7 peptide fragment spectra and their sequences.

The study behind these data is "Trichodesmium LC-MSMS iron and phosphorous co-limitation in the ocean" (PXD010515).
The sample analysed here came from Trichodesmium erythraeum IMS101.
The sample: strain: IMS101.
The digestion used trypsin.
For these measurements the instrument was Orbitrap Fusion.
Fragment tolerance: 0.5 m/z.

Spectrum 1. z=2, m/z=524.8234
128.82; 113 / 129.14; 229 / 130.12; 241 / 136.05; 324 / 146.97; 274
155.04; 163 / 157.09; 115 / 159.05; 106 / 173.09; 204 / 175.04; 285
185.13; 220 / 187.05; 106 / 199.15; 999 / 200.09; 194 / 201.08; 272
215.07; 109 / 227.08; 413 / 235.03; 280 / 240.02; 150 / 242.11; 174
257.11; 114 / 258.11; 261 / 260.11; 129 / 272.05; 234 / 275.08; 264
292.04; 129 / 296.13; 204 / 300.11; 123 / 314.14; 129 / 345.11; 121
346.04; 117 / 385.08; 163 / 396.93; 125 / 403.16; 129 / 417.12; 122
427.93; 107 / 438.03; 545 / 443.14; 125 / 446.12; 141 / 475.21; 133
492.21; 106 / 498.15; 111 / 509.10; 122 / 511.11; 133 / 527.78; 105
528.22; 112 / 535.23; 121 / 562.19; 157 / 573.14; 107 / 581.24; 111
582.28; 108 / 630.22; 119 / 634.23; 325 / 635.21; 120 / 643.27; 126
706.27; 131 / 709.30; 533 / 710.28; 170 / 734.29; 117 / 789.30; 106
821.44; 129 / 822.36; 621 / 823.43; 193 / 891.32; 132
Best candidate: LIISIAYQK - 99%
Precursor mass error: -0.6 ppm; Backbone bonds with an ion: 6 of 8; Protein match: Chromosome segregation ATPase (Tery_0612, Q118L8)
Assigned peaks:
146.97 y(1)+ +K
275.08 y(2)+ +Q
438.03 y(3)+ +Y
509.10 y(4)+ +A
709.30 y(6)+ +SI
822.36 y(7)+ +I
227.08 b(2)+ +LI
257.11 y(2)-H2O+
199.15 a(2)+
136.05 imm. Y
710.28 y(6)+ M+1
823.43 y(7)+ M+1

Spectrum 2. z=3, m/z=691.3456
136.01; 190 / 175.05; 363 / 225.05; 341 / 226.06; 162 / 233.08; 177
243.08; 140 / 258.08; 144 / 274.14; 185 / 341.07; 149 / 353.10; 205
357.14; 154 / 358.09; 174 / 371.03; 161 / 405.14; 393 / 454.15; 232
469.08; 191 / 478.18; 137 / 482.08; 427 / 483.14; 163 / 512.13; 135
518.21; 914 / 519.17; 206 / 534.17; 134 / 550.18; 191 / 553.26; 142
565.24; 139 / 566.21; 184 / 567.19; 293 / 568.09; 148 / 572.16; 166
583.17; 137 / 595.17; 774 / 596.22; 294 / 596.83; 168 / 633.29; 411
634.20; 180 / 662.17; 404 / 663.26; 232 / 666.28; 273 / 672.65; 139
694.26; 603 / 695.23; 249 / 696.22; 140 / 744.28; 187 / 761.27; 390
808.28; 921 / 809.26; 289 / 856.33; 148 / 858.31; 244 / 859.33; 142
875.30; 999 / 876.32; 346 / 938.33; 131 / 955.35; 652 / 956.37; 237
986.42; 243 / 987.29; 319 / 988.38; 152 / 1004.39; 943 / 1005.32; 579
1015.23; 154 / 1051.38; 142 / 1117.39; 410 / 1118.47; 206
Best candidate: SHQELVNFLENQDIMVR - 99%
Precursor mass error: -0.3 ppm; Backbone bonds with an ion: 15 of 16; Protein match: Aminotransferase, class V (Tery_0185, Q119Z8)
Assigned peaks:
175.05 y(1)+ +R
274.14 y(2)+ +V
405.14 y(3)+ +M
518.21 y(4)+ +I
633.29 y(5)+ +D
761.27 y(6)+ +Q
875.30 y(7)+ +N
1004.39 y(8)+ +E
1117.39 y(9)+ +L
225.05 b(2)+ +SH
353.10 b(3)+ +Q
482.08 b(4)+ +E
595.17 b(5)+ +L
694.26 b(6)+ +V
808.28 b(7)+ +N
955.35 b(8)+ +F
478.18 b(8)++
744.28 y(6)-NH3+
858.31 y(7)-NH3+
550.18 y(9)-H2O++
469.08 b(8)-H2O++
454.15 a(4)+
567.19 a(5)+
666.28 a(6)+
483.14 b(4)+ M+1
519.17 y(4)+ M+1
596.22 b(5)+ M+1
634.20 y(5)+ M+1
695.23 b(6)+ M+1
809.26 b(7)+ M+1
859.33 y(7)-NH3+ M+1
876.32 y(7)+ M+1
956.37 b(8)+ M+1
1005.32 y(8)+ M+1
1118.47 y(9)+ M+1

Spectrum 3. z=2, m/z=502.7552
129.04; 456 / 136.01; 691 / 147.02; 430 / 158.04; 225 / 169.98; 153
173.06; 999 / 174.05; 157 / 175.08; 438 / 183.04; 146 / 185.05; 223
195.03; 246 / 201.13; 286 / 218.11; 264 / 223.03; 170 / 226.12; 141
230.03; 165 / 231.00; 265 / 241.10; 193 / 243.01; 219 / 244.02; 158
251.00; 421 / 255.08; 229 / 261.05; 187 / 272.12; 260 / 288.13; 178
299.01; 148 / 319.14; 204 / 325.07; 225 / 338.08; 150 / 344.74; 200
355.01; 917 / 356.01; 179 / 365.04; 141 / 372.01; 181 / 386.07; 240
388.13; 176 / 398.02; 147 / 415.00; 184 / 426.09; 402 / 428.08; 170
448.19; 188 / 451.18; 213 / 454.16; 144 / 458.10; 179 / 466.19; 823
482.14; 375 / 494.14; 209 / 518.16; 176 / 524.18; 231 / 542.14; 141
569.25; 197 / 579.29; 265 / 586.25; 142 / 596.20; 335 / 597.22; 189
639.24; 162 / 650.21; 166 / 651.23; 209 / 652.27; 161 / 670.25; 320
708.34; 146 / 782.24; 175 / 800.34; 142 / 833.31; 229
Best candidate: (-17.03)-QENAIFTAK - 99%
Precursor mass error: -1.6 ppm; Backbone bonds with an ion: 7 of 8; Protein match: DUF4346 domain-containing protein (Tery_0034, Q11AC0)
Assigned peaks:
147.02 y(1)+ +K
218.11 y(2)+ +A
319.14 y(3)+ +T
466.19 y(4)+ +F
579.29 y(5)+ +I
650.21 y(6)+ +A
241.10 b(2)+ +(-17.03)-QE
355.01 b(3)+ +N
426.09 b(4)+ +A
129.04 y(1)-H2O+
448.19 y(4)-H2O+
223.03 b(2)-H2O+
338.08 b(3)-NH3+
356.01 b(3)+ M+1

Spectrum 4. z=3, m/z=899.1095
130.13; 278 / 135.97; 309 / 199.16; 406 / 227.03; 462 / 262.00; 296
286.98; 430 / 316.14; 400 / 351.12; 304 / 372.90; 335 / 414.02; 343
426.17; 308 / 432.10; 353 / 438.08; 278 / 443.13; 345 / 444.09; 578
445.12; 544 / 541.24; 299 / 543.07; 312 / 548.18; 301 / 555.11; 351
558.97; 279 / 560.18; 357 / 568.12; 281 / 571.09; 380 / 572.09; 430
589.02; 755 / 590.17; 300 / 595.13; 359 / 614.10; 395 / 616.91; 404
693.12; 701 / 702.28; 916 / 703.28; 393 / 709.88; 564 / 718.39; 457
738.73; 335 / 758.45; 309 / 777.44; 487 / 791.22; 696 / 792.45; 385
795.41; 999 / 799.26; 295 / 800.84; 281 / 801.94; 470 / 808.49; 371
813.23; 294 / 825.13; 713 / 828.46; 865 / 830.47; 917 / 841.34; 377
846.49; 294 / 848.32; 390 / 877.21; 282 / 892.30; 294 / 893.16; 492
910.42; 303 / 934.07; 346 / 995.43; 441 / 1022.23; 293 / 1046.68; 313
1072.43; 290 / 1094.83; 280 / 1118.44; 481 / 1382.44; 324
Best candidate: ENM(+15.99)VVIQNGDVVELTQDSIYVADK - 90%
Precursor mass error: +0.3 ppm; Backbone bonds with an ion: 9 of 23; Protein match: Ribonuclease J (rnj, Q118P1)
Assigned peaks:
262.00 y(2)+ +DK
432.10 y(4)+ +VA
595.13 y(5)+ +Y
795.41 y(7)+ +SI
910.42 y(8)+ +D
848.32 y(15)++
702.28 b(6)+
830.47 b(7)+ +Q
558.97 b(10)++ +NGD
130.13 y(1)-NH3+
892.30 y(8)-H2O+
1094.83 y(20)-H2O++
813.23 b(7)-NH3+
135.97 imm. Y
703.28 b(6)+ M+1

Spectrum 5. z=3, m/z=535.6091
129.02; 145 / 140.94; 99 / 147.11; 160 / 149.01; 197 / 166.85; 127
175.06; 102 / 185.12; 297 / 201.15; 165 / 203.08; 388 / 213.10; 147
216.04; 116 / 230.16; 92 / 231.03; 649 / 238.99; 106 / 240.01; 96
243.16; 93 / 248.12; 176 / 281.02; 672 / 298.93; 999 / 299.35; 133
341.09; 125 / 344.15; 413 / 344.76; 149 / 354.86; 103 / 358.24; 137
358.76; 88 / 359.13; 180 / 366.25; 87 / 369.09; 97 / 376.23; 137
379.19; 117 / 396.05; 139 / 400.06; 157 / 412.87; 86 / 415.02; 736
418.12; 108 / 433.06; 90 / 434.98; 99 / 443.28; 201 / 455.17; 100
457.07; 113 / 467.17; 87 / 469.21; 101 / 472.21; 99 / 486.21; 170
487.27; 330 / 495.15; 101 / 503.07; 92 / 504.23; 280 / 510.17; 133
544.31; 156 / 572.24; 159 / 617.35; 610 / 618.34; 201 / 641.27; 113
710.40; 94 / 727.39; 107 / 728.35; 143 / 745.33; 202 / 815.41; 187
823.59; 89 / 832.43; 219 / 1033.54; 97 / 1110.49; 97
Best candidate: TELVESNSQLQQTK - 99%
Precursor mass error: +0.1 ppm; Backbone bonds with an ion: 11 of 13; Protein match: Chromosome segregation ATPase-like protein (Tery_1497, Q115P0)
Assigned peaks:
147.11 y(1)+ +K
248.12 y(2)+ +T
376.23 y(3)+ +Q
504.23 y(4)+ +Q
617.35 y(5)+ +L
745.33 y(6)+ +Q
832.43 y(7)+ +S
1033.54 y(9)+ +SN
231.03 b(2)+ +TE
344.15 b(3)+ +L
443.28 b(4)+ +V
572.24 b(5)+ +E
230.16 y(2)-H2O+
359.13 y(3)-NH3+
727.39 y(6)-H2O+
728.35 y(6)-NH3+
815.41 y(7)-NH3+
213.10 b(2)-H2O+
641.27 b(6)-H2O+
203.08 a(2)+
618.34 y(5)+ M+1

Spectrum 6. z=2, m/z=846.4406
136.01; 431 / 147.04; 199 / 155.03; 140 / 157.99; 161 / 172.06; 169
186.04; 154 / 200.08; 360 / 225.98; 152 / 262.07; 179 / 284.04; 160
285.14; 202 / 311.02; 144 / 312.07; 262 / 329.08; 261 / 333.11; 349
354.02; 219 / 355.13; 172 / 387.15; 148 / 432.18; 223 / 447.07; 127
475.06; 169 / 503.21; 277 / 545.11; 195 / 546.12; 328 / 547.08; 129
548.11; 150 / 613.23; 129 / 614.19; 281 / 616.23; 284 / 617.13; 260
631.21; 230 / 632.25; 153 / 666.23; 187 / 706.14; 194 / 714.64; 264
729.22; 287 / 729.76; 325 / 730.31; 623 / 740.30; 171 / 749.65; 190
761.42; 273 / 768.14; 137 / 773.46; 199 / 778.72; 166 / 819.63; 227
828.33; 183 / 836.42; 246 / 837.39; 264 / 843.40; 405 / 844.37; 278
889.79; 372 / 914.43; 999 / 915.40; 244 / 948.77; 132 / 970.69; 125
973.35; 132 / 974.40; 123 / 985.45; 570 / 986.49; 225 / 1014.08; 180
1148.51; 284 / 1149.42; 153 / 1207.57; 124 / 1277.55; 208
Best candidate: NAVSIAYHGIGDSFLK - 90%
Precursor mass error: -0.7 ppm; Backbone bonds with an ion: 7 of 15; Protein match: Tetratricopeptide TPR_2 (Tery_0607, Q118M3)
Assigned peaks:
147.04 y(1)+ +K
666.23 y(6)+
836.42 y(8)+ +GI
973.35 y(9)+ +H
1207.57 y(11)+ +AY
186.04 b(2)+ +NA
285.14 b(3)+ +V
761.42 y(7)-H2O+
157.99 a(2)+
837.39 precursor-H2O++
136.01 imm. Y

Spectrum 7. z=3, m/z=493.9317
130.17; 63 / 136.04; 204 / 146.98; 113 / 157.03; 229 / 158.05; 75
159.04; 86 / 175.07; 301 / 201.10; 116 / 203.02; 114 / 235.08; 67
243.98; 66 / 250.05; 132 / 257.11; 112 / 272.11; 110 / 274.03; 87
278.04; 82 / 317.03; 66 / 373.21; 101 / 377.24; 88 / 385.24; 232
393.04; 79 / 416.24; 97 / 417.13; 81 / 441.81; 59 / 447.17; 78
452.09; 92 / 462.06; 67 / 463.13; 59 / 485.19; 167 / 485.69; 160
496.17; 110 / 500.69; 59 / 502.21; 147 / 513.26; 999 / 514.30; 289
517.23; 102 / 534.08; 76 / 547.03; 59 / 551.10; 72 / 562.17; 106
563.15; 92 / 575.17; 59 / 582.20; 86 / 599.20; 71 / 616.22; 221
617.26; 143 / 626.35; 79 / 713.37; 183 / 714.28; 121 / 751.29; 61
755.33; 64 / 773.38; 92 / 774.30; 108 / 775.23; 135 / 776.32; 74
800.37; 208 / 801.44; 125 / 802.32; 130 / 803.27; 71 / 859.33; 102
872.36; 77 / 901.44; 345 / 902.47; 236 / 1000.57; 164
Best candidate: SDNYVTSSIPIRK - 99%
Precursor mass error: +0.2 ppm; Backbone bonds with an ion: 10 of 12; Protein match: Uncharacterized protein (Tery_2394, Q112G2)
Assigned peaks:
146.98 y(1)+ +K
416.24 y(3)+ +IR
513.26 y(4)+ +P
257.11 y(4)++
626.35 y(5)+ +I
713.37 y(6)+ +S
800.37 y(7)+ +S
901.44 y(8)+ +T
1000.57 y(9)+ +V
500.69 y(9)++
582.20 y(10)++ +Y
203.02 b(2)+ +SD
317.03 b(3)+ +N
462.06 b(4)-H2O+
562.17 b(5)-NH3+
175.07 a(2)+
452.09 a(4)+
136.04 imm. Y
514.30 y(4)+ M+1
801.44 y(7)+ M+1
902.47 y(8)+ M+1